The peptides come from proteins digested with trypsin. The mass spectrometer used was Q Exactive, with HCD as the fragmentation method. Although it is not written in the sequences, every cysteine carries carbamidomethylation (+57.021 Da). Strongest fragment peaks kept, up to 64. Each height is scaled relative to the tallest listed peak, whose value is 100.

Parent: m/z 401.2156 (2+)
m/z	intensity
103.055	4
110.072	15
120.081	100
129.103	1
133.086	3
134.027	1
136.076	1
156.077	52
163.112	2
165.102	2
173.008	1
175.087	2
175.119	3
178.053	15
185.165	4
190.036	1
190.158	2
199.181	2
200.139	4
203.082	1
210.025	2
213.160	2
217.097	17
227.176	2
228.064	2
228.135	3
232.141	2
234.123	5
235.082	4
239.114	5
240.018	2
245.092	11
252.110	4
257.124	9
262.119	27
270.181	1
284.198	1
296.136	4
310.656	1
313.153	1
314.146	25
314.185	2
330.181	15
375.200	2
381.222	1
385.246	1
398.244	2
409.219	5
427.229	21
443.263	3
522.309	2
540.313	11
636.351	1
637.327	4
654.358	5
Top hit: FNILGTH (99%)
Mods: none
Calculated monoisotopic mass: 800.4181 Da
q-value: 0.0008
Protein's organism: Homo sapiens
Order not shown by the fragments: none
Peak labels: {"156.077": "y1", "257.124": "y2", "314.146": "y3", "427.229": "y4", "540.313": "y5", "654.358": "y6", "262.119": "b2", "375.200": "b3", "239.114": "y2-H2O", "296.136": "y3-H2O", "409.219": "y4-H2O", "522.309": "y5-H2O", "636.351": "y6-H2O", "637.327": "y6-NH3", "245.092": "b2-NH3", "234.123": "a2", "199.181": "internal IL-CO", "200.139": "internal NI-CO", "227.176": "internal IL", "228.135": "internal NI", "284.198": "internal ILG", "385.246": "internal ILGT", "110.072": "Imm-H", "120.081": "Imm-F"}